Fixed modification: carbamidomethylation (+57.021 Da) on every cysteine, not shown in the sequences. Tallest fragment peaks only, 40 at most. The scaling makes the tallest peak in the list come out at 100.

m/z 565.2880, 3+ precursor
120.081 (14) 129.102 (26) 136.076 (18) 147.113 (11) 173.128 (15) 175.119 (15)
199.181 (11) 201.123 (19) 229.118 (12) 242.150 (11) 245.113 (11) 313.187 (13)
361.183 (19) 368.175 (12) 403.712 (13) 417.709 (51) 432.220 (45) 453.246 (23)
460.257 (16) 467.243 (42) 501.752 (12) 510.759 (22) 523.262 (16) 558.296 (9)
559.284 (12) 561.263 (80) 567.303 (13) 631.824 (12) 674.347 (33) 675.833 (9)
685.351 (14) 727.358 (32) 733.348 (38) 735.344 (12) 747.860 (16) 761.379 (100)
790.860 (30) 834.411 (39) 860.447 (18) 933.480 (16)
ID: AKAHDPDVVSLEAADR - firm, 99%
Mods: none
Calculated mass: 1692.8431 Da
Share of listed intensity explained: 67%
Backbone bonds with an ion: 10 of 15
Residues the ladder does not order: A1-K2, A3-D5, P6-D7, A14-D15
Fragment matches: 175.119 y1 | 361.183 y3 | 432.220 y4 | 561.263 y5 | 674.347 y6 | 761.379 y7 | 860.447 y8 | 747.860 y14++ | 523.262 b5 | 735.344 b7 | 368.175 b7++ | 834.411 b8 | 417.709 b8++ | 933.480 b9 | 467.243 b9++ | 510.759 b10++ | 567.303 b11++ | 631.824 b12++ | 501.752 b10-H2O++ | 558.296 b11-H2O++ | 559.284 p-H2O+++ | 173.128 int SL-CO | 201.123 int SL

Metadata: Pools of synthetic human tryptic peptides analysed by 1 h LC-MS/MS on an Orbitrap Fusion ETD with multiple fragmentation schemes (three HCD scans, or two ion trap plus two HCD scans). Experimental condition: run type: standard. Method used for fragmentation: HCD. The peptides are synthetic standards.